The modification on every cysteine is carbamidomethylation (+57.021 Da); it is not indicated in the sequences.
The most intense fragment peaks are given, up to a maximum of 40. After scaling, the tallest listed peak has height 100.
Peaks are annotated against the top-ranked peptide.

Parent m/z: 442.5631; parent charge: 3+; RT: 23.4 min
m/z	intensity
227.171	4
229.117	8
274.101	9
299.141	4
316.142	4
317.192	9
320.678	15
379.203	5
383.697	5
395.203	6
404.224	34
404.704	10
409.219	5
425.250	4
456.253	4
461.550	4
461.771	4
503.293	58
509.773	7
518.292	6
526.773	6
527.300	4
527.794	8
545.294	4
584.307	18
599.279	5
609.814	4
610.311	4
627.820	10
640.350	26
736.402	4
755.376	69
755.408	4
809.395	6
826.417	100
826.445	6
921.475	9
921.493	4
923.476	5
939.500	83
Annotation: internal DI 229.12, b3 274.10, y3 317.19, y6++ 320.68, internal HVSA 395.20, y4 404.22, y8-H2O++ 404.70, y5 503.29, y11++ 584.31, y12++ 627.82, y6 640.35, y7 755.38, y8-NH3 809.40, y8 826.42, y9-H2O 921.49, y9 939.50
Rank 1: ASDILADHVSAAR (confidence 99%)
Modified residues: none | Elemental formula: C55H92N18O20 | Calculated mass: 1324.6735 Da | Mass error: -4.6 ppm | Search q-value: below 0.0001 | Source protein: Chemotaxis protein CheA (cheAI, A0A0H3C5E9) | Location: 93-105 | Organism: Caulobacter vibrioides | Precursor neutral mass: 1324.667 Da | Order not fixed by the main ion series: A11-R13

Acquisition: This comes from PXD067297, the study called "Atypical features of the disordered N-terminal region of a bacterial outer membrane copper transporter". In terms of species, the sample is from Caulobacter vibrioides NA1000. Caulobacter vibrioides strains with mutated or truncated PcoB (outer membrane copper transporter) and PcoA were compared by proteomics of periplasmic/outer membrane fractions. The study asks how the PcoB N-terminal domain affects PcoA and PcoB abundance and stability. Sample conditions: strain: NA1000; medium: PYE. Peptides were generated by digestion with trypsin. For these measurements the instrument was timsTOF Pro.